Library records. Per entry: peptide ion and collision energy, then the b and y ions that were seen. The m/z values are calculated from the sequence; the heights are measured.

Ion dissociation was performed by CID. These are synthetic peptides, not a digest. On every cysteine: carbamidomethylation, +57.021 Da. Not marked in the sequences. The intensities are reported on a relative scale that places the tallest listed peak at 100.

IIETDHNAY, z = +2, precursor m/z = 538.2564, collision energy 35
182.081 14 y1
227.175 31 b2
253.118 2 y2
356.218 8 b3
412.201 3 b7(2+)
425.172 4 y7(2+)
447.719 17 b8(2+)
457.266 2 b4
481.714 4 y8(2+)
504.220 2 y4
572.293 1 b5
619.247 5 y5
709.352 2 b6
720.295 23 y6
823.394 4 b7
849.337 100 y7
894.432 36 b8
962.421 5 y8

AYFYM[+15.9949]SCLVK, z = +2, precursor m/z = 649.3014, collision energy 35
235.108 11 b2
246.181 3 y2
359.265 3 y3
382.176 12 b3
458.717 3 y7(2+)
519.296 7 y4
532.251 100 y8(2+)
545.239 4 b4
606.328 20 y5
613.783 8 y9(2+)
692.275 8 b5
753.363 25 y6
779.307 3 b6
916.427 44 y7
939.338 2 b7
1052.422 5 b8
1063.495 39 y8
1151.490 24 b9

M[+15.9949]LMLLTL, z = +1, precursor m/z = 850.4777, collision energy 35
346.234 1 y3
392.167 9 b3
459.318 2 y4
505.251 26 b4
590.358 28 y5
618.335 100 b5
703.442 1 y6
719.383 85 b6

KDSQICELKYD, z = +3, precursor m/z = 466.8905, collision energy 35
134.045 3 y1
230.114 2 b4(2+)
244.129 4 b2
269.647 7 y4(2+)
286.656 23 b5(2+)
297.108 15 y2
331.161 4 b3
334.169 8 y5(2+)
366.671 57 b6(2+)
414.184 76 y6(2+)
425.203 30 y3
431.192 43 b7(2+)
459.220 32 b4
487.734 9 b8(2+)
534.755 2 y8(2+)
538.287 56 y4
551.782 23 b9(2+)
572.304 75 b5
578.271 8 y9(2+)
633.313 99 b10(2+)
635.785 32 y10(2+)
667.330 100 y5
732.334 8 b6
827.360 44 y6
861.377 6 b7
974.461 6 b8

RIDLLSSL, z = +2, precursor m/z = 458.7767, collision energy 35
132.102 5 y1
219.134 37 y2
270.192 9 b2
306.166 54 y3
349.713 2 b6(2+)
385.219 2 b3
393.229 7 b7(2+)
419.250 8 y4
498.303 11 b4
532.334 2 y5
611.388 100 b5
698.420 63 b6
785.452 56 b7

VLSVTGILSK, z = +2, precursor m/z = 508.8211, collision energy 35
213.160 27 b2
234.145 4 y2
300.192 4 b3
347.229 5 y3
399.260 3 b4
402.745 1 y8(2+)
459.287 2 y9(2+)
460.313 2 y4
500.308 100 b5
517.334 13 y5
618.382 17 y6
670.413 1 b7
717.451 7 y7
783.497 2 b8
804.483 100 y8
870.529 4 b9
917.567 2 y9

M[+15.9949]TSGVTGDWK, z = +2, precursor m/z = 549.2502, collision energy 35
249.090 56 b2
333.192 81 y2
448.219 6 y3
492.212 25 b5
505.241 31 y4
593.260 6 b6
606.288 81 y5
705.357 12 y6
762.378 69 y7
765.308 50 b8
849.410 100 y8
950.458 12 y9
951.388 6 b9

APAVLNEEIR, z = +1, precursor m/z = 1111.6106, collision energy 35
339.203 3 b4
417.246 15 y3
452.287 6 b5
546.288 8 y4
566.330 5 b6
660.331 10 y5
695.372 12 b7
773.415 10 y6
824.415 24 b8
872.484 21 y7
937.499 21 b9
943.521 100 y8
1040.573 6 y9

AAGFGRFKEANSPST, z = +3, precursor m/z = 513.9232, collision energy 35
304.150 12 y3
575.294 12 b11(2+)
576.262 6 y6
597.299 12 y11(2+)
618.810 44 b12(2+)
670.833 6 y12(2+)
699.344 94 y13(2+)
710.852 100 b14(2+)
734.863 6 y14(2+)

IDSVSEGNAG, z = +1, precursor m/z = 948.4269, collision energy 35
318.141 1 y4
415.219 1 b4
447.183 8 y5
502.251 1 b5
534.215 26 y6
631.293 11 b6
633.284 5 y7
688.315 5 b7
720.316 8 y8
802.358 24 b8
835.343 1 y9
873.395 100 b9